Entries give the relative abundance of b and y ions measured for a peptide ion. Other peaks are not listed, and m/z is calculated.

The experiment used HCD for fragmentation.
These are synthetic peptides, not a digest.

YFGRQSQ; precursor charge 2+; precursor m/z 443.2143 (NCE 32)
575.290 | 100 <y5>
722.358 | 68 <y6>
147.076 | 8 <y1>
524.262 | 4 <b4>
652.320 | 4 <b5>
739.352 | 4 <b6>
234.108 | 3 <y2>
518.268 | 3 <y4>

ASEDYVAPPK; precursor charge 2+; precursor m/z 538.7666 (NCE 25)
341.218 | 100 <y3>
412.255 | 34 <y4>
789.414 | 33 <y7>
918.457 | 30 <y8>
159.076 | 25 <b2>
511.324 | 19 <y5>
674.387 | 17 <y6>
503.248 | 12 <y9 2+>
244.166 | 9 <y2>
403.146 | 9 <b4>
736.315 | 9 <b7>
1005.489 | 8 <y9>
665.278 | 7 <b6>
459.732 | 5 <y8 2+>
566.209 | 5 <b5>
147.113 | 3 <y1>
288.119 | 3 <b3>

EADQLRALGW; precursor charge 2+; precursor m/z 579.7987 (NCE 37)
205.097 | 100 <y1>
262.119 | 43 <y2>
958.510 | 32 <y8>
602.341 | 30 <y5>
715.425 | 29 <y6>
843.484 | 17 <y7>
954.500 | 17 <b9>
201.087 | 11 <b2>
713.358 | 10 <b6>
784.395 | 9 <b7>
897.479 | 8 <b8>
1029.548 | 6 <y9>

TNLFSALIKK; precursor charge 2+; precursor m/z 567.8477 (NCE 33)
216.098 | 100 <b2>
806.513 | 67 <y7>
659.445 | 52 <y6>
919.598 | 41 <y8>
147.113 | 27 <y1>
275.208 | 27 <y2>
329.182 | 20 <b3>
388.292 | 9 <y3>
572.413 | 9 <y5>
501.376 | 7 <y4>
460.302 | 6 <y8 2+>
517.324 | 5 <y9 2+>
1033.641 | 4 <y9>
634.320 | 3 <b6>
747.404 | 3 <b7>

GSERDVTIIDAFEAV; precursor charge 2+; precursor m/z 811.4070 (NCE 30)
1157.580 | 100 <b11>
543.775 | 78 <b10 2+>
858.432 | 72 <b8>
971.516 | 64 <b9>
579.293 | 54 <b11 2+>
1086.543 | 51 <b10>
1304.648 | 31 <b12>
189.123 | 28 <y2>
745.348 | 22 <b7>
118.086 | 20 <y1>
486.261 | 19 <b9 2+>
1433.691 | 19 <b13>
644.300 | 17 <b6>
429.719 | 15 <b8 2+>
318.166 | 9 <y3>
465.234 | 8 <y4>
430.204 | 6 <b4>
545.231 | 6 <b5>

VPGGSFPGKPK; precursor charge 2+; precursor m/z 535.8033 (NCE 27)
486.269 | 100 <y10 2+>
874.478 | 16 <y9>
244.166 | 8 <y2>
526.335 | 6 <y5>
197.128 | 5 <b2>
827.441 | 5 <b9>
971.531 | 4 <y10>
545.272 | 3 <b6>
437.743 | 2 <y9 2+>
673.403 | 2 <y6>
760.435 | 2 <y7>
817.457 | 2 <y8>

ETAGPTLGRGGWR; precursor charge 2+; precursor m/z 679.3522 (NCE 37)
670.341 | 100 <b7>
175.119 | 86 <y1>
614.831 | 83 <y12 2+>
475.241 | 45 <y4>
528.789 | 28 <y10 2+>
564.307 | 20 <y11 2+>
231.098 | 18 <b2>
500.278 | 15 <y9 2+>
1183.585 | 12 <b12>
344.686 | 10 <y6 2+>
1127.607 | 10 <y11>
999.548 | 8 <y9>
401.228 | 7 <y7 2+>
883.463 | 7 <b9>
418.220 | 6 <y3>

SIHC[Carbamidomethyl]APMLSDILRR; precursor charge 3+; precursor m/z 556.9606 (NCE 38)
666.350 | 100 <y11 2+>
550.816 | 65 <y9 2+>
586.334 | 54 <y10 2+>
175.119 | 46 <y1>
279.198 | 32 <y4 2+>
338.182 | 23 <b3>
734.879 | 21 <y12 2+>
557.388 | 19 <y4>
569.250 | 8 <b5>
759.447 | 8 <y6>
1100.625 | 7 <y9>
436.769 | 5 <y7 2+>
872.531 | 5 <y7>
201.123 | 4 <b2>
380.227 | 4 <y6 2+>
498.213 | 4 <b4>
502.289 | 4 <y8 2+>
331.220 | 3 <y2>
333.655 | 3 <b6 2+>
444.304 | 3 <y3>
672.415 | 3 <y5>
797.343 | 2 <b7>
1003.572 | 2 <y8>
1171.662 | 2 <y10>
336.711 | 1 <y5 2+>

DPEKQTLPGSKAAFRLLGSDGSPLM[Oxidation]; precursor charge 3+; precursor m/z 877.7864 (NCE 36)
166.053 | 100 <y1>
376.190 | 94 <y3>
279.137 | 31 <y2>
342.130 | 19 <b3>
812.415 | 14 <b7>
213.087 | 13 <b2>
470.225 | 13 <b4>
598.283 | 12 <b5>
699.331 | 11 <b6>
1128.585 | 8 <b22 2+>
463.222 | 5 <y4>
927.018 | 3 <b17 2+>
999.044 | 3 <b19 2+>
813.934 | 2 <b15 2+>
870.476 | 2 <b16 2+>
910.472 | 2 <y18 2+>
1056.558 | 2 <b20 2+>
1085.069 | 2 <b21 2+>
1233.653 | 2 <b24 2+>
779.324 | 1 <y8>
1081.567 | 1 <y21 2+>

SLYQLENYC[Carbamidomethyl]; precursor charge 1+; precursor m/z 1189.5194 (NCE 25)
1011.478 | 100 <b8>
492.245 | 67 <b4>
734.372 | 51 <b6>
605.329 | 45 <b5>
848.415 | 43 <b7>
698.281 | 30 <y5>
826.340 | 23 <y6>
342.112 | 21 <y2>
989.403 | 16 <y7>
585.197 | 15 <y4>
364.187 | 12 <b3>
456.155 | 12 <y3>

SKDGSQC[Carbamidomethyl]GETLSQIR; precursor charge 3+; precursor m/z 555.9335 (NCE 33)
503.294 | 100 <y4>
717.425 | 59 <y6>
616.378 | 47 <y5>
903.489 | 20 <y8>
416.262 | 14 <y3>
216.134 | 12 <b2>
175.119 | 11 <y1>
846.468 | 11 <y7>
603.273 | 10 <b6>
288.203 | 8 <y2>
949.368 | 7 <b9>
820.325 | 6 <b8>
1050.416 | 6 <b10>
1063.520 | 5 <y9>
302.140 | 4 <b6 2+>
331.161 | 4 <b3>
763.304 | 4 <b7>
475.215 | 3 <b5>
252.150 | 2 <y4 2+>
308.692 | 2 <y5 2+>
382.156 | 2 <b7 2+>
388.183 | 2 <b4>
525.711 | 2 <b10 2+>
532.264 | 2 <y9 2+>
410.666 | 1 <b8 2+>
789.881 | 1 <y14 2+>

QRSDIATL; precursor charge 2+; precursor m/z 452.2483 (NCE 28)
671.347 | 100 <b6>
233.150 | 47 <y2>
600.310 | 45 <b5>
772.395 | 34 <b7>
132.102 | 27 <y1>
487.226 | 27 <b4>
386.701 | 9 <b7 2+>
336.177 | 5 <b6 2+>
244.117 | 2 <b4 2+>
285.167 | 2 <b2>
300.659 | 2 <b5 2+>
304.187 | 2 <y3>

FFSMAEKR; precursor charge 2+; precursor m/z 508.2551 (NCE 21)
721.366 | 100 <y6>
295.144 | 25 <b2>
434.721 | 24 <y7 2+>
361.187 | 23 <y6 2+>
303.214 | 16 <y2>
503.294 | 12 <y4>
634.334 | 11 <y5>
868.435 | 9 <y7>
382.176 | 7 <b3>
713.296 | 6 <b6>
432.257 | 5 <y3>
175.119 | 4 <y1>